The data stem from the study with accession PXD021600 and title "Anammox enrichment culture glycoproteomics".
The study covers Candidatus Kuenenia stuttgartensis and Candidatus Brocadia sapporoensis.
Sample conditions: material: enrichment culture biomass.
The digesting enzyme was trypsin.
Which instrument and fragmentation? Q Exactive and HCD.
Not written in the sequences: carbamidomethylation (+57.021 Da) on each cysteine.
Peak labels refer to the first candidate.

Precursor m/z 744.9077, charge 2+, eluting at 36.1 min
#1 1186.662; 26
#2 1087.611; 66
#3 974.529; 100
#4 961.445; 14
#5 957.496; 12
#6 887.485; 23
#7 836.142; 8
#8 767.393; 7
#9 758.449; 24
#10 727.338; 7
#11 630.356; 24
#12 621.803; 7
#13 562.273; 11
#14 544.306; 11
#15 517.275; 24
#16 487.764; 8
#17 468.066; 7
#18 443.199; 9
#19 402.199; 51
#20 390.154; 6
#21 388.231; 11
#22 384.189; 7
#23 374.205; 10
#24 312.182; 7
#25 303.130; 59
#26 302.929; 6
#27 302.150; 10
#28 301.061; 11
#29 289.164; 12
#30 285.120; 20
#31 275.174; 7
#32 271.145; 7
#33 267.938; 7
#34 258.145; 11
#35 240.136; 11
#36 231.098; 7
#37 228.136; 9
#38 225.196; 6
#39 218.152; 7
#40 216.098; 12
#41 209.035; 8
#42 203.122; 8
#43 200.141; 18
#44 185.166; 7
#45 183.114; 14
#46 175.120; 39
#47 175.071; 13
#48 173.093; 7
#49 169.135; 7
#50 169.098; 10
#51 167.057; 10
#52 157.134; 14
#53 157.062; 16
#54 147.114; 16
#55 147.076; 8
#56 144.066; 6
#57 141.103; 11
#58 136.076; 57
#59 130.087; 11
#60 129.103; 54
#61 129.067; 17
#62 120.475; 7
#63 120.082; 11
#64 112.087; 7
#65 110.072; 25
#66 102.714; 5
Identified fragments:
175.120 → y1
289.164 → y2
388.231 → y3
517.275 → y4
630.356 → y5
758.449 → y6
887.485 → y7
974.529 → y8
487.764 → y8++
1087.611 → y9
544.306 → y9++
1186.662 → y10
175.071 → b2
303.130 → b3
402.199 → b4
957.496 → y8-NH3
157.062 → b2-H2O
285.120 → b3-H2O
384.189 → b4-H2O
147.076 → a2
374.205 → a4
200.141 → QV-CO internal
216.098 → SQ internal
228.136 → QV internal
240.136 → EK-H2O internal
258.145 → EK internal
112.087 → imm. R-NH3
Best hit: SSQVISEKLEVNR (confident, 99%)
Modifications: none | Molecular formula: C62H109N19O23 | Bonds covered: 11 of 12 | Species: Kuenenia stuttgartiensis | Observed mass: 1487.801 Da | Residues the ladder does not order: none